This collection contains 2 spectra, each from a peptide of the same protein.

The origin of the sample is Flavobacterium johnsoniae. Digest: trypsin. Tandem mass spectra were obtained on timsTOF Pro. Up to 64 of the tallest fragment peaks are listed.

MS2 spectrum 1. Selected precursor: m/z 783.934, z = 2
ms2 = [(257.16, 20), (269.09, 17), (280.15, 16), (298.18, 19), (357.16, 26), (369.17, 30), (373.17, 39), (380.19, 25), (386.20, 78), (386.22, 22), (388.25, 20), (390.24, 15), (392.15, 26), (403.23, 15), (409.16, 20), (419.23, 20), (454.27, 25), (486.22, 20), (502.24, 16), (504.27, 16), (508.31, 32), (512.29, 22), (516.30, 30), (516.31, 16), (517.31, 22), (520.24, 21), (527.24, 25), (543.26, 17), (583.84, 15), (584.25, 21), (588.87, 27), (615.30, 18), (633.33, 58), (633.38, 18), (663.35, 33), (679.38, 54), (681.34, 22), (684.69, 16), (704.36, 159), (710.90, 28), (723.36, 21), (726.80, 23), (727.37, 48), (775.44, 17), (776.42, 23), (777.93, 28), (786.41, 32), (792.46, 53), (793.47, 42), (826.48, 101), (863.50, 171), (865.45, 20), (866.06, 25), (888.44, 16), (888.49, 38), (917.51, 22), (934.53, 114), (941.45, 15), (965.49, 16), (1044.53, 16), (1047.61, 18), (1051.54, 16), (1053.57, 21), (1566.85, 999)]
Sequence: FEDKLAALYIQQK
Certainty: almost certain, 99%
Annotation:
* 386.20 = y3-NH3
* 390.24 = internal LYI
* 392.15 = b3
* 403.23 = y3
* 419.23 = internal AALY
* 502.24 = b4-H2O
* 516.31 = y4
* 520.24 = b4
* 615.30 = b5-H2O
* 633.33 = b5
* 679.38 = y5
* 704.36 = b6
* 775.44 = y6-NH3
* 792.46 = y6
* 863.50 = y7
* 888.49 = b8
* 917.51 = y8-NH3
* 934.53 = y8
* 1047.61 = y9
* 1051.54 = b9
* 1566.85 = prec

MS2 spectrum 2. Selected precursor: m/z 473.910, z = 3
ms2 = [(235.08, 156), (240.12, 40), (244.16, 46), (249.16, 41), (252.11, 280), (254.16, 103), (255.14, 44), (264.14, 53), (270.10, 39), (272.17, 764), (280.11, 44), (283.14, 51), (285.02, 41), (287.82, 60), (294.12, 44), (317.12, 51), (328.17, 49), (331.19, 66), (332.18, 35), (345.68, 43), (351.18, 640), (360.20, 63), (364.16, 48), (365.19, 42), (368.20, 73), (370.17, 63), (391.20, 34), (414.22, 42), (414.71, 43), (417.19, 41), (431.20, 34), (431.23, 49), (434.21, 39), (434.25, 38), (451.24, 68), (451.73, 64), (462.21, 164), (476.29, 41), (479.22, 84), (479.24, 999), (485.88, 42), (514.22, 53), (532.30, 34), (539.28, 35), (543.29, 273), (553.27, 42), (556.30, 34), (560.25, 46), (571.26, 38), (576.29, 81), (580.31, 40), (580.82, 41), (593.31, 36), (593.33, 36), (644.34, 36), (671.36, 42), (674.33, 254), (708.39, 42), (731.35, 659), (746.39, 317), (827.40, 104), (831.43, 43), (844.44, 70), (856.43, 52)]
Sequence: NHVQPIGMGVDPR
Certainty: almost certain, 99%
Annotation:
* 235.08 = b2-NH3
* 252.11 = b2
* 254.16 = y2-H2O
* 255.14 = y2-NH3
* 272.17 = y2
* 351.18 = b3
* 365.19 = b7-NH3^2
* 370.17 = y3-NH3
* 451.24 = a4
* 462.21 = b4-NH3
* 479.24 = b4
* 543.29 = y5
* 576.29 = b5
* 644.34 = y12-H2O^2
* 671.36 = b6-H2O
* 674.33 = y6
* 731.35 = y7
* 746.39 = b7
* 827.40 = y8-NH3
* 844.44 = y8

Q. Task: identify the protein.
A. Pyruvate dehydrogenase E1 component subunit alpha (pdhA, A0A1M5GET3).

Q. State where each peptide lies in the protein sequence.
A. FEDKLAALYIQQK (22-34), NHVQPIGMGVDPR (69-81).

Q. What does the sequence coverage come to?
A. Of 332 residues, they cover 26 (8%).